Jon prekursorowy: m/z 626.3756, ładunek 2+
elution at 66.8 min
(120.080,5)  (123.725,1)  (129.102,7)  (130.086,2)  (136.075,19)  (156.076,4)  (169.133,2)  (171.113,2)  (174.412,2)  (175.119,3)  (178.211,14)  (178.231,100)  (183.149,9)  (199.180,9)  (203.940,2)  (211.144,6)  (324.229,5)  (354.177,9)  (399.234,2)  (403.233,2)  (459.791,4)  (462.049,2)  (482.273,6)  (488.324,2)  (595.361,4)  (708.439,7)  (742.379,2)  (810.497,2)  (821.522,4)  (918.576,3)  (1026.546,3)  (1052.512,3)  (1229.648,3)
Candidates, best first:
* IGYPIIIKPTH, probability 0.99
Elemental formula: C61H98N14O14
Calculated mass: 1250.7387 Da
Explained intensity: 27%
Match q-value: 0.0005
Precursor neutral mass: 1250.737 Da
Order taken from the database: I1-G2, P9-T10
Peaks accounted for:
* 156.076 = y1
* 354.177 = y3
* 482.273 = y4
* 595.361 = y5
* 708.439 = y6
* 821.522 = y7
* 918.576 = y8
* 459.791 = y8++
* 171.113 = b2
* 324.229 = PII internal
* 136.075 = imm. Y

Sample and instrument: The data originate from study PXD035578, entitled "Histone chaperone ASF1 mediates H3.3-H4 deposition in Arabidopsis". The specimen is from Arabidopsis thaliana. The sample: strain: Col-0; method: IP-MS, 140 min gradient, Orbitrap. The digest was prepared with trypsin. Fragmentation technique: HCD.